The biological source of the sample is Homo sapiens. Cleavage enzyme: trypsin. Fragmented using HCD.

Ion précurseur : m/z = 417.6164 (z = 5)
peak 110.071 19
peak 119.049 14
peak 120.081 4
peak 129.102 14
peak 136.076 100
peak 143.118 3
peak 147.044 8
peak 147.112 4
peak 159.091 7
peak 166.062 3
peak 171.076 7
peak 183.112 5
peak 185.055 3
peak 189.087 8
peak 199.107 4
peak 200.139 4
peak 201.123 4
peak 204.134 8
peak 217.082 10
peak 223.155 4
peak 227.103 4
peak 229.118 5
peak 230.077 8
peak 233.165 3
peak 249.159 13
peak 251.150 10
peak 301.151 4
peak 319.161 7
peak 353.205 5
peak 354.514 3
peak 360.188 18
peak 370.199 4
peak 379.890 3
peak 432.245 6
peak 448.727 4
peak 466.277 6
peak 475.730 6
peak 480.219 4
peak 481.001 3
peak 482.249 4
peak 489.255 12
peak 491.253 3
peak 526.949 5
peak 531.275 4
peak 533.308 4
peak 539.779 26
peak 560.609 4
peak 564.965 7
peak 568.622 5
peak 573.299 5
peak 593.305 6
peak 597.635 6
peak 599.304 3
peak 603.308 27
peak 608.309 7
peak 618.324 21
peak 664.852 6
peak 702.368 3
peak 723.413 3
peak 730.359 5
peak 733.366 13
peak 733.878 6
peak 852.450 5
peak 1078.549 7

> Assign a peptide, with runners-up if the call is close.
YLDNIHLHPEEEKYRK
Reliability: 99%

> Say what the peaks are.
110.07: Imm-H
129.10: y1-H2O
136.08: Imm-Y
147.11: y1
199.11: int. PE-CO
201.12: int. LD-CO
223.16: int. IH-CO
227.10: int. PE
229.12: int. LD
230.08: int. DN
249.16: a2
251.15: int. IH
353.21: y5-H2O++
360.19: y8+++
466.28: y3
480.22: int. DNIH
482.25: y7-H2O++
489.26: y11+++
491.25: y7++
526.95: y12+++
539.78: y8++
564.97: y13+++
599.30: y9-H2O++
603.31: y14+++
608.31: y9++
664.85: y10++
723.41: y5
852.45: y6
1078.55: y8